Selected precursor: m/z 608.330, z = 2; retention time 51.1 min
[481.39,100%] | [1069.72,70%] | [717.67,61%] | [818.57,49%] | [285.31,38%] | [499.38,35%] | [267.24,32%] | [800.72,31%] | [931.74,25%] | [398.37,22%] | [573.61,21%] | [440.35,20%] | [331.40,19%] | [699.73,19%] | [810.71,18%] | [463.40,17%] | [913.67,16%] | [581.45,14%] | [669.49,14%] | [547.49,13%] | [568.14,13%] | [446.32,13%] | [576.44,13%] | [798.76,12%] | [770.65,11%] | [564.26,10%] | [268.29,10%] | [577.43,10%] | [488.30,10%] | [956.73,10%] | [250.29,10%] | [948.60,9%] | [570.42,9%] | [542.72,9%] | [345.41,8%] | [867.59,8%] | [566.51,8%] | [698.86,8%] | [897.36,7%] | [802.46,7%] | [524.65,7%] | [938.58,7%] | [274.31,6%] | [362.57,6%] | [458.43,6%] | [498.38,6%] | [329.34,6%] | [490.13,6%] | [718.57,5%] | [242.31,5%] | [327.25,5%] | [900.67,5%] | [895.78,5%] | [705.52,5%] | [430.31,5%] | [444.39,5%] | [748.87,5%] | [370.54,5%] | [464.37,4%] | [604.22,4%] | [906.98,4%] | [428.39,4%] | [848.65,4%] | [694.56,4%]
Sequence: [Formyl]-QQLTLGTDAIK, highly likely, 90%
Mods: formylation on the N-terminus | Monoisotopic mass: 1214.6507 Da | Explained intensity: 59% | Measured neutral mass: 1214.645 Da | Order not shown by the fragments: Q1-Q2, L5-G6
Fragment matches: 481.39 (b4-H2O), 1069.72 (b10), 717.67 (y7), 818.57 (y8), 285.31 (b2), 499.38 (b4), 267.24 (b2-H2O), 931.74 (y9), 398.37 (b3), 331.40 (y3), 913.67 (y9-H2O), 669.49 (b6), 547.49 (y5), 446.32 (y4), 770.65 (b7), 956.73 (b9), 867.59 (b8-H2O), 938.58 (b9-H2O), 274.31 (y5^2), 718.57 (y7 iso1), 242.31 (y2-H2O), 428.39 (y4-H2O)

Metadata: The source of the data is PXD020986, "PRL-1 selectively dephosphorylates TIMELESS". Taxon: Drosophila melanogaster. tagged TIM or PER with kinases, plus PRL-1 or PRL-1 dsRNA. S2 cells transfected with kinases, tagged TIM/PER and PRL-1 or PRL-1 dsRNA; copper induction, MG132 and cycloheximide; immunoprecipitation, SDS-PAGE band excision, in-gel digestion; LTQ Orbitrap Elite phosphosite identification (Proteome Discoverer msf results). Sample details: strain: S2; material: cells, immunoprecipitated gel band. The proteins underwent trypsin digestion. Run on LTQ Orbitrap Elite, fragmented with CID. Fragment masses are of low resolution, good to about 0.5 m/z.